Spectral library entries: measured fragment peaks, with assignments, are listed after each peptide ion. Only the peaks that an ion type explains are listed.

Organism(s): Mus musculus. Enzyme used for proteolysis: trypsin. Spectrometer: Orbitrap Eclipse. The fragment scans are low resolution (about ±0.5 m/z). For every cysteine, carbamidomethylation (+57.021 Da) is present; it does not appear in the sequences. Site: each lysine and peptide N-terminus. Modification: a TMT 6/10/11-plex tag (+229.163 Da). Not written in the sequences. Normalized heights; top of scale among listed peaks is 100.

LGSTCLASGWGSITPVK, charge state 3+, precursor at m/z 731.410
286.72	20	y3^2
343.21	4	b1
359.21	5	y1-NH3
376.26	42	y1
377.25	7	y1 13C
400.26	4	b2
431.38	11	b6^2
475.35	16	y2
476.39	5	y2 13C
487.36	6	b3
529.97	5	b9-H2O^2
570.31	3	b4-H2O
572.45	100	y3
573.60	36	y3 13C
588.34	10	b4
589.44	4	b4 13C
655.40	4	y4-H2O
657.42	11	y11-H2O^2
673.45	51	y4
674.41	20	y4 13C
720.43	6	a5
748.42	32	b5
749.35	14	b5 13C
786.51	6	y5
787.40	3	y5 13C
833.43	6	a6
861.51	25	b6
862.59	11	b6 13C
873.55	5	y6
930.51	11	y7
931.44	6	y7 13C
932.51	33	b7
933.45	15	b7 13C
1001.51	3	b8-H2O
1019.62	22	b8
1020.67	8	b8 13C
1058.47	8	b9-H2O
1059.52	5	b9-H2O 13C
1076.53	31	b9
1077.58	25	b9 13C
1319.60	4	b11
1388.64	10	b12-H2O
1389.56	6	b12-H2O 13C
Probability correct: 99%

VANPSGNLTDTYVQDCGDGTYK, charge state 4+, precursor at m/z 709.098
329.25	8	b1
376.28	37	y1
400.35	16	b2
435.38	10	y6^2 or b7^2
491.81	8	b8^2
514.50	100	b3
539.36	34	y2
640.37	6	y3
697.38	21	y4
755.50	10	b6
756.31	5	b6 13C
772.38	4	b13-H2O^2
841.43	5	a7
869.44	42	y6 or b7
982.54	6	b8
1029.48	6	y7
1127.51	4	y8-NH3
1144.46	8	y8
1145.38	4	y8 13C
1272.54	7	y9
1273.52	4	y9 13C
Probability correct: 99%

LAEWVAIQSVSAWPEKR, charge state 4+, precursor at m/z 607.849
266.67	7	y2^2
315.29	3	a1
343.24	9	b1
365.30	13	b4^2
379.94	14	y4^2
472.99	18	y5^2 or y10^3
508.46	9	y6^2
532.42	6	y2
543.41	59	b3
544.43	14	b3 13C
551.77	17	y7^2
601.72	36	y8^2
645.28	100	y9^2
700.14	26	y10-H2O^2
701.52	16	a4
709.10	58	y10^2
729.48	73	b4
730.37	36	b4 13C
758.42	13	y4
765.67	31	y11^2
800.83	20	y12^2
828.45	28	b5
899.52	42	b6
900.42	26	b6 13C
944.53	5	y5
1012.57	5	b7
1015.60	3	y6
1102.58	8	y7
1288.72	5	y9
1289.68	4	y9 13C
Probability correct: 99%

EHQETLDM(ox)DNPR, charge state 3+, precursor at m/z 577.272
272.15	24	y2
312.75	82	b3^2
359.18	50	b1
377.30	70	b4^2
386.26	33	y3
427.83	43	b5^2
468.26	26	a2
496.28	100	b2
497.30	16	b2 13C
501.18	14	y4
541.93	20	b7^2
624.37	17	b3
648.22	13	y5
725.39	4	a4
753.43	10	b4
763.32	26	y6
764.32	10	y6 13C
836.43	7	b5-H2O
854.36	6	b5
876.35	14	y7
877.39	6	y7 13C
977.48	12	y8
1106.44	6	y9
Probability correct: 99%